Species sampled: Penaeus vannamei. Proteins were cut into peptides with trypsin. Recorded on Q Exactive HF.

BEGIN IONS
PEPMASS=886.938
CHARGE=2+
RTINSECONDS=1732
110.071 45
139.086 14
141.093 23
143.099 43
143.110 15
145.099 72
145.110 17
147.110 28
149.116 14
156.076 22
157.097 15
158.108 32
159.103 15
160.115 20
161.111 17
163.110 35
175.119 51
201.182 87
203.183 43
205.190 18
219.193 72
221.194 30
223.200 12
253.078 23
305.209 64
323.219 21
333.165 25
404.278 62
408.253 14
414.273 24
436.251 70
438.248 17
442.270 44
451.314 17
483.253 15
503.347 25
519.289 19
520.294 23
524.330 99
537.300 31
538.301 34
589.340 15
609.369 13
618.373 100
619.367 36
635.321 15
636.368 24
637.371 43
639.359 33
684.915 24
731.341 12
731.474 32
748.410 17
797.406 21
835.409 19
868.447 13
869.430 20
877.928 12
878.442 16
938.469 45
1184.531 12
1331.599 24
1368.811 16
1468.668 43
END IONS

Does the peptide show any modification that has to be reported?
Yes, the peptide carries an iTRAQ 8-plex tag on the N-terminus.

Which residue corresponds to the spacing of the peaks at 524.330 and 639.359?
Delta = 115.029; match: aspartate (D) (residue mass 115.027).

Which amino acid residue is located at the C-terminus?
Arginine [R].

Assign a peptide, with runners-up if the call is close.
1. [+304.2054]-HFMDSPDDHIVR, probability 99%

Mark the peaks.
524.33 = y4, 175.12 = y1, 110.07 = H immonium, 938.47 = y8, 442.27 = b1, 639.36 = y5, 414.27 = a1, 1331.60 = y11, 835.41 = b4, 589.34 = b2, 877.93 = prec-H2O²⁺, 1184.53 = y10

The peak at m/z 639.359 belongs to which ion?
That's y5 at m/z 639.359, in other words the last 5 residues (DHIVR), charge 1+.

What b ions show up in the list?
b1, b2 and b4.

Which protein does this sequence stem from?
Putative epidermal retinol dehydrogenase 2-like isoform X1 (C7M84_014524, A0A423ST77), residues 254 to 265.

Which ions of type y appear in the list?
y1, y4, y5, y8, y10 and y11.